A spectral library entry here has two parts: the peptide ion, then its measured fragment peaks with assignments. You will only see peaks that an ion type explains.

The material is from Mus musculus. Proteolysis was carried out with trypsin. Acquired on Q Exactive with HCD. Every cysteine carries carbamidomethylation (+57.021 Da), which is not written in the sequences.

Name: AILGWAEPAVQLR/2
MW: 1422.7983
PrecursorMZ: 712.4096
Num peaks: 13
101.0717 88 immonium Q
157.1338 379 a(2)
159.0918 415 immonium W
175.1197 124 y(1)
185.1288 306 b(2)
342.2166 88 y(6)^2
428.2318 106 internal LGWA
683.4180 999 y(6)
812.4551 353 y(7)
883.4970 774 y(8)
1069.5787 285 y(9)
1126.5980 626 y(10)
1239.6602 134 y(11)
ID confidence: secure